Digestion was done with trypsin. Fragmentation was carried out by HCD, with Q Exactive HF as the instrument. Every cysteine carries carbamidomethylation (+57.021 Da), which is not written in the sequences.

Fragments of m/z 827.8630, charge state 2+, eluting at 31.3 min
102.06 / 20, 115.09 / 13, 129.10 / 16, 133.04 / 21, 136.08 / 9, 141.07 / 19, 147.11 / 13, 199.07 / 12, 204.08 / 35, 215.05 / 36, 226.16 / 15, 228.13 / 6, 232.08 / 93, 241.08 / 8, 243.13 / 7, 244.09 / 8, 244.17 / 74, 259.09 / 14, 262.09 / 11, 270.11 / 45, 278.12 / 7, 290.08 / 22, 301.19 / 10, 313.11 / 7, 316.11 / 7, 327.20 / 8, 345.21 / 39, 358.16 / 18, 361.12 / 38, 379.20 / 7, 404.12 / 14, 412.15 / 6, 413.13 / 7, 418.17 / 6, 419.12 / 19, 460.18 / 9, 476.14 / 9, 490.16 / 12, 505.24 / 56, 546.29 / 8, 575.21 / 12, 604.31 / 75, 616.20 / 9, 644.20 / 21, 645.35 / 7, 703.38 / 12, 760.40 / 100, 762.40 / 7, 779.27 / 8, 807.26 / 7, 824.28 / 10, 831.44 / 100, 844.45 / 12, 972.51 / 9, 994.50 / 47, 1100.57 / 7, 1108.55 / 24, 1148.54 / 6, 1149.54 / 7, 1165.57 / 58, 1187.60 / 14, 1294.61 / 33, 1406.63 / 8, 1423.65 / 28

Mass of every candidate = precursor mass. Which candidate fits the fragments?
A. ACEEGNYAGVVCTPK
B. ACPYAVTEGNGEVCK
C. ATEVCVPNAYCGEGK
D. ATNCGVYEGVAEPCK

Selected: A, ACEEGNYAGVVCTPK. Counting the matched b and y ions gives 17 for A, 3 for B, 1 for C and 1 for D.

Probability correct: 99%
Interpreted peaks: 147.11 = y1, 244.17 = y2, 345.21 = y3, 505.24 = y4, 604.31 = y5, 703.38 = y6, 760.40 = y7, 831.44 = y8, 994.50 = y9, 1108.55 = y10, 1165.57 = y11, 1294.61 = y12, 1423.65 = y13, 232.08 = b2, 361.12 = b3, 490.16 = b4, 824.28 = b7, 129.10 = y1-H2O, 226.16 = y2-H2O, 327.20 = y3-H2O, 1148.54 = y11-NH3, 1406.63 = y13-NH3, 644.20 = b6-NH3, 807.26 = b7-NH3, 204.08 = a2, 228.13 = internal AGV, 241.08 = internal EE-H2O, 259.09 = internal EE, 262.09 = internal CT, 278.12 = internal NY, 290.08 = internal CE, 316.11 = internal EEG, 419.12 = internal CEE, 476.14 = internal CEEG, 102.06 = imm E, 133.04 = imm C(cam), 136.08 = imm Y, 1149.54 = y11-NH3 isotope